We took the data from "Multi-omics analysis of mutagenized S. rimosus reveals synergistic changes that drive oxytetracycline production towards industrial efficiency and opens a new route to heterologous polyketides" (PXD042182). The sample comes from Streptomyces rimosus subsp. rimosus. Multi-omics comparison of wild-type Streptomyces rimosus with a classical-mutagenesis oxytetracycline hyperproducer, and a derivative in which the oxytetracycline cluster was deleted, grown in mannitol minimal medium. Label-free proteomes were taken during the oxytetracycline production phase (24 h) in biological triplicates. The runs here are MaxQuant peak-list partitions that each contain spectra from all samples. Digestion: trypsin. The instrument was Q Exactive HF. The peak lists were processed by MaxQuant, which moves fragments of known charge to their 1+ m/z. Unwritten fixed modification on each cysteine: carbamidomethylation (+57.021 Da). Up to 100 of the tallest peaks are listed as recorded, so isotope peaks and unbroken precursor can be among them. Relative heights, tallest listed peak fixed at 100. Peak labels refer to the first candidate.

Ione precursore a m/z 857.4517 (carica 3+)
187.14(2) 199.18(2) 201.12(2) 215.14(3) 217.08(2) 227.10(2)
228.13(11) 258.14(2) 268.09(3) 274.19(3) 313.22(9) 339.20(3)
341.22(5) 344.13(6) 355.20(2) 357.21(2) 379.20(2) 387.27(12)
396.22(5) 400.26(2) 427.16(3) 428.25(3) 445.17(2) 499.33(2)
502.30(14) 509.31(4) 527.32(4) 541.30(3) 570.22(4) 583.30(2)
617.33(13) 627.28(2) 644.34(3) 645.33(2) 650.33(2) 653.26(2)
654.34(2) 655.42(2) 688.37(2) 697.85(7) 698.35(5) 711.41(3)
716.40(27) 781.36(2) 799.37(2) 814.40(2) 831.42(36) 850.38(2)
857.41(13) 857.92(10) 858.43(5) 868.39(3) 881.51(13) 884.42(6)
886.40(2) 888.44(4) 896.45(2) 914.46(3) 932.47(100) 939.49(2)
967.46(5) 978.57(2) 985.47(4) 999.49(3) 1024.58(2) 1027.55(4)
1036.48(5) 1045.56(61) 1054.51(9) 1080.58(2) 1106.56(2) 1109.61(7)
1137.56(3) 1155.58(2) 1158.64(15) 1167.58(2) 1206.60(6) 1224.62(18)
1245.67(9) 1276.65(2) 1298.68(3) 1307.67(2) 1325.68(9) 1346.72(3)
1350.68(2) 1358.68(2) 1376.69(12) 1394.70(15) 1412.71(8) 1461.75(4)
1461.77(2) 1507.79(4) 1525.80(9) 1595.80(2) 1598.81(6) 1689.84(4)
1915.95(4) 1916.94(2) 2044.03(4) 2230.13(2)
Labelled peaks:
- y2+, 274.19
- y3+, 387.27
- y4+, 502.30
- y5+, 617.33
- y6+, 716.40
- y7+, 831.42
- y8+, 932.47
- y9+, 1045.56
- y10+, 1158.64
- y11+, 1245.67
- y12+, 1346.72
- y13+, 1461.75
- y15+, 1689.84
- y17+, 1915.95
- y18+, 2044.03
- y20+, 2230.13
- b3+, 228.13
- b4+, 341.22
- b5+, 428.25
- b6+, 527.32
- b9+, 881.51
- b10+, 978.57
- b11+, 1109.61
- b12+, 1224.62
- b13+, 1325.68
- b14+, 1412.71
- b15+, 1525.80
- y7-NH3+, 814.40
- y8-H2O+, 914.46
- y9-H2O+, 1027.55
- y20-H2O++, 1106.56
- b6-H2O+, 509.31
- b13-H2O+, 1307.67
- b13-H2O++, 654.34
- b14-H2O+, 1394.70
- b14-H2O++, 697.85
- b15-H2O+, 1507.79
- a4+, 313.22
- a5+, 400.26
- a6+, 499.33
- internal-IT-CO, 187.14
- internal-LS, 201.12
- internal-IT, 215.14
- internal-DT, 217.08
- internal-PE, 227.10
- internal-GLS, 258.14
- internal-PMD, 344.13
- internal-KPE, 355.20
- internal-GLSV, 357.21
- internal-PMDT, 445.17
- internal-PEPMD, 570.22
- y17+ isotope, 1916.94
Candidate peptides:
#1 GIGLSVKPEPMDTSLITDVDDLVR [99%]
Molecular formula: C111H188N28O39S
Bonds covered: 19 of 23
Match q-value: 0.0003
Protein's organism: Streptomyces rimosus
Measured neutral mass: 2569.333 Da